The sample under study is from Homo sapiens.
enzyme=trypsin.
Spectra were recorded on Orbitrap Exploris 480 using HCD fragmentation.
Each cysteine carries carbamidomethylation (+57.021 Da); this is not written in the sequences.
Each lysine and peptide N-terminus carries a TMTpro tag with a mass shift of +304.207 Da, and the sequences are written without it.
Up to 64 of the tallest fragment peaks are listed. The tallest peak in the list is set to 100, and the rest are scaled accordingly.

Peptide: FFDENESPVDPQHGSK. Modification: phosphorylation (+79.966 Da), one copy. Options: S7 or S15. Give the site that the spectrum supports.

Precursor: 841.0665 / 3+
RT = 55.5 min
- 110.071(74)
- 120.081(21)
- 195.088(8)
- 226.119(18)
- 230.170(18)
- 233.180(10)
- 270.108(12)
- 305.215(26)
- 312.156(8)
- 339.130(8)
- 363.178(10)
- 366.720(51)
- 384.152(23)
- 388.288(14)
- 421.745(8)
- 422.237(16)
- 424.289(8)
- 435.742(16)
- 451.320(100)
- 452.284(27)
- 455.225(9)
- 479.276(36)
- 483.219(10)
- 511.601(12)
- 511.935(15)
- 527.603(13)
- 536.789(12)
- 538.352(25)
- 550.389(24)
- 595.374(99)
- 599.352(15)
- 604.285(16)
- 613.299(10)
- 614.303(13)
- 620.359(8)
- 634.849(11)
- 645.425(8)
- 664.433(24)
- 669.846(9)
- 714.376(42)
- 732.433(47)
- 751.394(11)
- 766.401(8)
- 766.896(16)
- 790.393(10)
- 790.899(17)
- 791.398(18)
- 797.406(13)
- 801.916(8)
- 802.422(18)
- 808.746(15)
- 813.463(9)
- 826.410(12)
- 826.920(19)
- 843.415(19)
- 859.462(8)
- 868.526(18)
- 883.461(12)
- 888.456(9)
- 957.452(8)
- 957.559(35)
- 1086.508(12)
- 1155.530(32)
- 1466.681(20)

With the modification at S7, the peptide reads FFDENES[+79.9663]PVDPQHGSK. It is S7, and not S15, that fits y4^2 at 366.720, y3 at 595.374 and y4 at 732.433.

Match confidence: very high, 99%
Identified fragments:
110.071  imm H
120.081  imm F
195.088  HG internal
226.119  PQ internal
305.215  whole tag
312.156  PVD internal
363.178  PQH internal
366.720  y4^2
421.745  y5-H2O^2
422.237  y5-NH3^2
424.289  a1
451.320  y1
452.284  b1
479.276  y6^2
536.789  y7^2
538.352  y2
595.374  y3
599.352  b2
634.849  y9^2
714.376  b3
732.433  y4
790.899  y12-H3PO4^2
791.398  y12-H3PO4^2+i
843.415  b4
1086.508  b6
1155.530  b7-H3PO4
1466.681  b10-H3PO4